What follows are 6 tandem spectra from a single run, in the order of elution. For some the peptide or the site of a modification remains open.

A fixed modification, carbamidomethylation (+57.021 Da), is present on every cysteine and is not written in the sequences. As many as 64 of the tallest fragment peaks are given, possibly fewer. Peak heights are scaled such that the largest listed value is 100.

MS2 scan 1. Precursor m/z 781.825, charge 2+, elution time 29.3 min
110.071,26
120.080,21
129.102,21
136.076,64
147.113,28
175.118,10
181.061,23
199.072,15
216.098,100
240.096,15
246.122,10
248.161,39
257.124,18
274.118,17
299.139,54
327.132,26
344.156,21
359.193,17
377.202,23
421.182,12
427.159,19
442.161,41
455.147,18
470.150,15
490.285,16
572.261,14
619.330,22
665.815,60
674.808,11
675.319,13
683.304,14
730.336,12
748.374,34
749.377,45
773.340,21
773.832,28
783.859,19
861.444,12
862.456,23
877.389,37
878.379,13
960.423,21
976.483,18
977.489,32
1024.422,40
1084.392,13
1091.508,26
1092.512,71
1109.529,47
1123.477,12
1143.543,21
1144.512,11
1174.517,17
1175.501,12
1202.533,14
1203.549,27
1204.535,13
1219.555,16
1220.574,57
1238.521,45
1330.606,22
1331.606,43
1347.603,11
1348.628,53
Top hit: [Gln->pyro-Glu]-QEFEHEQGDFGEK (toss-up)
Identified fragments:
m/z 147.113: y1
m/z 110.071: immonium H
m/z 129.102: y1-H2O
m/z 120.080: immonium F
m/z 1175.501: y10
Likely interfering peptide: SQQQDDIEELETK, 2+, precursor 781.86. Ions: b2 216.098, y2 248.161, b3 344.156, y3 377.202, y4 490.285, y5 619.330, y6 748.374, y8 976.483, y9 1091.508

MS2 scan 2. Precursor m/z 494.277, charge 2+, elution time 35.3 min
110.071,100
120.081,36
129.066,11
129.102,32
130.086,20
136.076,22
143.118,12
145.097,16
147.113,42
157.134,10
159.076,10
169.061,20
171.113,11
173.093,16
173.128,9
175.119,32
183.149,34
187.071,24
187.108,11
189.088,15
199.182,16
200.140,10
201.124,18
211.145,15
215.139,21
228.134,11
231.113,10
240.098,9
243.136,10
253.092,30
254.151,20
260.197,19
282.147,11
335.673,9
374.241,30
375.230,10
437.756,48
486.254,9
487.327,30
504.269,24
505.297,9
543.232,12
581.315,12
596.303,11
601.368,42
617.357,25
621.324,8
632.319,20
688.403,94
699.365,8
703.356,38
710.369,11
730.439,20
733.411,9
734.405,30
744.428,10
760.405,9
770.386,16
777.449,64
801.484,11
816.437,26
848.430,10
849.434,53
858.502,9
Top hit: EGLSNINLK (near certain)
Elemental formula: C42H74N12O15
Calculated mass: 986.5397 Da
Matched intensity: 29%
Identified fragments:
m/z 688.403: y6
m/z 601.368: y5
m/z 147.113: y1
m/z 129.102: y1-H2O
m/z 487.327: y4
m/z 374.241: y3
m/z 187.071: b2
m/z 130.086: y1-NH3
m/z 169.061: b2-H2O
m/z 260.197: y2
m/z 596.303: b6-H2O
m/z 801.484: y7
m/z 282.147: b3-H2O
m/z 159.076: a2
m/z 858.502: y8

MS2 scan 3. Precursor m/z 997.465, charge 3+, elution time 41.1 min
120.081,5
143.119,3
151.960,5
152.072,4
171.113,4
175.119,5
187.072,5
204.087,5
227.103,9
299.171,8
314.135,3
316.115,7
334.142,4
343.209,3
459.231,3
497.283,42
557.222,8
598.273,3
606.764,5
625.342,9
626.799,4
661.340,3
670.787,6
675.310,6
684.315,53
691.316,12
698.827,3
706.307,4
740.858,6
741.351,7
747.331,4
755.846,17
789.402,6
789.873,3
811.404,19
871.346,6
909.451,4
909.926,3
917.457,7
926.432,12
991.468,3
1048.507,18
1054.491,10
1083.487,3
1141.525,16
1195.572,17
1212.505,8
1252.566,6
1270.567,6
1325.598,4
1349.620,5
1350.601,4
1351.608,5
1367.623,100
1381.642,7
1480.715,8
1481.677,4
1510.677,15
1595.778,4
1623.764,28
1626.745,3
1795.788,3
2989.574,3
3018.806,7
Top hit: AVQPHQQQMFGEELPESQDGEQPGPAR (near certain)
Elemental formula: C126H192N38O45S
Calculated mass: 2989.3624 Da
Matched intensity: 84%
Identified fragments:
m/z 1367.623: y13
m/z 684.315: y13 2+
m/z 497.283: y5
m/z 1623.764: b14
m/z 811.404: y8
m/z 1048.507: b9
m/z 755.846: b13 2+
m/z 1195.572: b10
m/z 1141.525: y11
m/z 1510.677: b13
m/z 926.432: y9
m/z 691.316: b12 2+
m/z 1054.491: y10
m/z 625.342: y6
m/z 227.103: int(PE)
m/z 1480.715: y14
m/z 557.222: int(PESQD)
m/z 299.171: b3
m/z 917.457: b8
m/z 1381.642: b12
m/z 316.115: int(GEE)
m/z 740.858: y14 2+
m/z 789.402: b7
m/z 1270.567: y12
m/z 675.310: y13-H2O 2+
m/z 187.072: int(GE)
m/z 120.081: immonium F
m/z 175.119: y1
m/z 1351.608: y13-NH3 isotope
m/z 1349.620: y13-H2O
m/z 747.331: b13-NH3 2+
m/z 1350.601: y13-NH3
m/z 171.113: b2
m/z 334.142: int(FGE)
m/z 626.799: b11 2+
m/z 459.231: b8 2+
m/z 661.340: b6
m/z 143.119: a2
m/z 343.209: y3
m/z 991.468: precursor-H2O 3+
m/z 314.135: int(PES)
m/z 1795.788: y17

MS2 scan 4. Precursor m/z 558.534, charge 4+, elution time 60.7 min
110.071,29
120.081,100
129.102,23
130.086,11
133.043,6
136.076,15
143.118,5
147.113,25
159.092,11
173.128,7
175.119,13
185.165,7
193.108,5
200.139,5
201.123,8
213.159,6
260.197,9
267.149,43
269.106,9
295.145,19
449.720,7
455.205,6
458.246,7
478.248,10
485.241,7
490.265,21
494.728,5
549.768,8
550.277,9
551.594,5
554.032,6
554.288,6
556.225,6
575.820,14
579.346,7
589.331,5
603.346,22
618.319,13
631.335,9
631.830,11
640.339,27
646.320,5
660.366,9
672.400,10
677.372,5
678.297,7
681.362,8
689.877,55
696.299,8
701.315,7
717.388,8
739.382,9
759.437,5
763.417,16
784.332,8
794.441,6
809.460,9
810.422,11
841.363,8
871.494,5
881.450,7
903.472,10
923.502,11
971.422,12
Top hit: HMGLFDHAAKIEAACFATIK (very likely)
Elemental formula: C100H155N27O27S2
Calculated mass: 2230.1027 Da
Matched intensity: 34%
Identified fragments:
m/z 120.081: immonium F
m/z 110.071: immonium H
m/z 147.113: y1
m/z 129.102: y1-H2O
m/z 810.422: y7
m/z 130.086: y1-NH3
m/z 739.382: y6
m/z 260.197: y2
m/z 269.106: b2
m/z 701.315: b6
m/z 579.346: y5
m/z 881.450: y8
m/z 554.032: precursor-H2O 4+
m/z 554.288: precursor-H2O 4+ isotope
m/z 455.205: b8 2+
m/z 133.043: immonium C(cam)
m/z 551.594: b15 3+
Likely interfering peptide: AHFNLDESGVLSLDR, 3+, precursor 558.28. Ions: y1 175.119, y4 490.265, y5 603.346, y7 759.437, b9 971.422

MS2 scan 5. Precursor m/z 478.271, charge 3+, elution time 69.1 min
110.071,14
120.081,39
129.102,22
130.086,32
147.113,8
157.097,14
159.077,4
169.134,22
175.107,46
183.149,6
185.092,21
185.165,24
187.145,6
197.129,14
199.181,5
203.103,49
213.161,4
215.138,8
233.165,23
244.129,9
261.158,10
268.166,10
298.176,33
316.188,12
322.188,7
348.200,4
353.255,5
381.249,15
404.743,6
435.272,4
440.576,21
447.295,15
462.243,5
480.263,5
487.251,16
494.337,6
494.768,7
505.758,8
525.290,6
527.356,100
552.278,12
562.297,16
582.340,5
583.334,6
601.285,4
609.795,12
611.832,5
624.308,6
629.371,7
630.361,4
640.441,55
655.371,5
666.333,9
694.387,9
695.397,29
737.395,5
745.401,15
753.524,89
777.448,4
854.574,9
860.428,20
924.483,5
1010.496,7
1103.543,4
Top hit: LPVLSWIHPENK (very likely)
Elemental formula: C68H105N17O17
Calculated mass: 1431.7874 Da
Matched intensity: 19%
Identified fragments:
m/z 130.086: y1-NH3
m/z 129.102: y1-H2O
m/z 440.576: y11 3+
m/z 562.297: y9 2+
m/z 487.251: y4
m/z 110.071: immonium H
m/z 261.158: y2
m/z 244.129: y4 2+
m/z 505.758: y8 2+
m/z 147.113: y1
m/z 1010.496: y8
m/z 183.149: a2
m/z 624.308: y5
m/z 737.395: y6
m/z 611.832: y10 2+
m/z 462.243: y7 2+

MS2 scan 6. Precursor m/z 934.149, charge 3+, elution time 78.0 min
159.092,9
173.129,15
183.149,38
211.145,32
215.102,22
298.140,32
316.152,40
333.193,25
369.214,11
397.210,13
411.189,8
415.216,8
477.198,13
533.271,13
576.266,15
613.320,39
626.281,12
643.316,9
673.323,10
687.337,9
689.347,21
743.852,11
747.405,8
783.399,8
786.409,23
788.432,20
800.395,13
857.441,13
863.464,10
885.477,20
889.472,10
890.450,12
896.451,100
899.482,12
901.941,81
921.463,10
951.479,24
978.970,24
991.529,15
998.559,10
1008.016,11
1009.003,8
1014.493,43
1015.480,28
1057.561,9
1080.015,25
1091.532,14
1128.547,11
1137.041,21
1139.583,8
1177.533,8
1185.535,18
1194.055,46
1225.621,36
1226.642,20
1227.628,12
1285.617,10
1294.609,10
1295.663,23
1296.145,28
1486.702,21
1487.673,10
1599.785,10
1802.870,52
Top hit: LPPSEYVIVPSTYEPHQEGEFILR (very likely)
Elemental formula: C130H194N30O39
Calculated mass: 2799.4119 Da
Matched intensity: 45%
Identified fragments:
m/z 896.451: b16-H2O 2+
m/z 901.941: y15 2+
m/z 1802.870: y15
m/z 613.320: y10 2+
m/z 183.149: a2
m/z 1225.621: y10
m/z 211.145: b2
m/z 951.479: y16 2+
m/z 786.409: b7
m/z 1295.663: y22 2+
m/z 689.347: int(PSEYVI)
m/z 991.529: y8
m/z 576.266: int(PSEYV)
m/z 477.198: int(PSEY)
m/z 899.482: b8
m/z 1008.016: y17 2+
m/z 863.464: y7
m/z 673.323: int(PPSEYV)
m/z 998.559: b9
m/z 1057.561: y18 2+
m/z 687.337: b6
m/z 411.189: int(PPSE)
Likely interfering peptide: VDTVNNMADELINSGHSDAATIAEWK, 3+, precursor 934.44. Ions: b2 215.102, b3 316.152, y2 333.193, y4 533.271, y6 747.405, y10 1091.532, y12 1285.617, y14 1486.702, y15 1599.785

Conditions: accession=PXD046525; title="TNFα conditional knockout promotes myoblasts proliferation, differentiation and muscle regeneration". The biological material was derived from Mus musculus. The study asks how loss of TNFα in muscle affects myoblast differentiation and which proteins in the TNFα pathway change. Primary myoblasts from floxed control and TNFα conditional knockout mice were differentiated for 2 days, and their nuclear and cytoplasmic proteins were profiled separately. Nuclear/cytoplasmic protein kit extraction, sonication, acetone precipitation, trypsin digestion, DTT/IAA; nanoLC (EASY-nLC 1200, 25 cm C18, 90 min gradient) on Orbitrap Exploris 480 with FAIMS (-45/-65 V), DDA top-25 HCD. Recorded for this sample: material: primary myoblasts; genotype: floxed control (Tnf flox); time: 2 days differentiation; extract: cytoplasmic protein fraction. The proteins had been digested by trypsin. Peptides were fragmented with HCD and the spectra were recorded on Orbitrap Exploris 480.